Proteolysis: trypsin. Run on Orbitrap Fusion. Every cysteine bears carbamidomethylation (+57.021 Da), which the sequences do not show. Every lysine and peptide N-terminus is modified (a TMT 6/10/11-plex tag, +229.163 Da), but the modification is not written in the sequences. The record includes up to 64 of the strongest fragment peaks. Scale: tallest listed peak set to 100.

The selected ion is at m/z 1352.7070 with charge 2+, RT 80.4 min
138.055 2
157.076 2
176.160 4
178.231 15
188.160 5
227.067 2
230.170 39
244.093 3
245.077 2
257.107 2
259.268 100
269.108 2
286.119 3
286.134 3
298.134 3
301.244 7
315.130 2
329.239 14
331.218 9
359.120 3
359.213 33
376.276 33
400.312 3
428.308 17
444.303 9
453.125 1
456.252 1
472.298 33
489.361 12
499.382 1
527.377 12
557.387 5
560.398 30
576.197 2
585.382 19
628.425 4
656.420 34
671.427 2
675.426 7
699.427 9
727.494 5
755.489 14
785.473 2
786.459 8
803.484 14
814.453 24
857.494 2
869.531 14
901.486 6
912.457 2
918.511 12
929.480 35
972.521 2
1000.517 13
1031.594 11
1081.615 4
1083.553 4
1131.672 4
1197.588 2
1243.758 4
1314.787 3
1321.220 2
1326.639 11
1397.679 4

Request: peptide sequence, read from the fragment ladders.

The uncharged mass of the precursor at m/z 1352.7070 (2+) is 2703.399 Da.

Take water plus a proton (19.018) as the start and read the y series from the C-terminus:
y1 376.276: +357.258 = K(+229.16)
y2 489.361: +113.085 = L/I
y3 560.398: +71.037 = A
y4 675.426: +115.028 = D
y5 803.484: +128.058 = Q
y6 918.511: +115.027 = D
y7 1031.594: +113.083 = L/I
y9 1243.758: +212.164 = a gap consistent with L/I + V
y10 1314.787: +71.029 = A
From the last y ion up to MH+: 1389.62 = a gap of unknown composition

The b series goes from the N-terminus, and its starting value is a proton (1.007):
b1 359.213: +358.206 = E with the terminal +229.16
b2 472.298: +113.085 = L/I
b3 585.382: +113.084 = L/I
b4 699.427: +114.045 = N
b5 814.453: +115.026 = D
b6 929.480: +115.027 = D
b7 1000.517: +71.037 = A

b 1000.517 plus y 1314.787 differs from the neutral mass plus two protons by 390.11 = a gap of unknown composition

What the steps support is ELLNDDA[390.11]A[212.164]LDQDALK; they leave the rest open. Each L may be isoleucine.

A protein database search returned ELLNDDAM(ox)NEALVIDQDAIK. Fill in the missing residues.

390.11: M(ox)NE, 390.121 by calculation
212.164: LV, 212.152 by calculation
Whole peptide: calculated 2703.404 Da, measured 2703.399.

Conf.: 99%
Peaks accounted for:
tag ion 230.170
internal-NE 244.093
internal-NEA 315.130
a1 331.218
internal-DQD 359.120
b1 359.213
y1 376.276
a2 444.303
b2 472.298
y2 489.361
a3 557.387
y3 560.398
b3 585.382
a4 671.427
y4 675.426
b4 699.427
y5-18 785.473
y5-17 786.459
y5 803.484
b5 814.453
y6-17 901.486
b6-17 912.457
y6 918.511
b6 929.480
a7 972.521
b7 1000.517
y7 1031.594
b8-64 1083.553
y9 1243.758
y10 1314.787
b10-64 1326.639
b11-64 1397.679